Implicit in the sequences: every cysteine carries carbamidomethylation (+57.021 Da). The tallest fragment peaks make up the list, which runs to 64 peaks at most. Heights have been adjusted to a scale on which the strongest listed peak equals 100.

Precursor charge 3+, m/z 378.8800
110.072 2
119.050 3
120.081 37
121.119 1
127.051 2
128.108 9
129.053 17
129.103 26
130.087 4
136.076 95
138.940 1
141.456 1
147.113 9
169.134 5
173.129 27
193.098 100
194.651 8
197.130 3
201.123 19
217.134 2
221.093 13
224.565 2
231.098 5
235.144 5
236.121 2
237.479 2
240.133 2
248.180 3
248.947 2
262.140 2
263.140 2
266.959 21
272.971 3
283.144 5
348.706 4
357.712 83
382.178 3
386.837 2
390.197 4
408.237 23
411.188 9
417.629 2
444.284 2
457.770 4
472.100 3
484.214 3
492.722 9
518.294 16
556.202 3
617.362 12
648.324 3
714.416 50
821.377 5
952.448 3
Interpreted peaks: 193.098 (a2), 136.076 (Imm-Y), 357.712 (y6^2), 714.416 (y6), 173.129 (internal VT-CO), 129.103 (y1-H2O), 408.237 (y7^2), 201.123 (internal VT), 518.294 (y4), 221.093 (b2), 617.362 (y5), 147.113 (y1), 169.134 (internal PV-CO), 235.144 (internal YV-CO), 130.087 (y1-NH3), 457.770 (y8^2), 390.197 (y3), 197.130 (internal PV), 263.140 (internal YV)
Candidate: GYVTPVKNQ(deam)K
Reliability: tentative
Competing matches: GYVTPVKN(deam)QK (speculative)
Too few site-determining ions to place the modification firmly.
Taxon: Homo sapiens

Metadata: Organism: Homo sapiens. Peptides were produced with trypsin as the protease. Fragmentation type: HCD.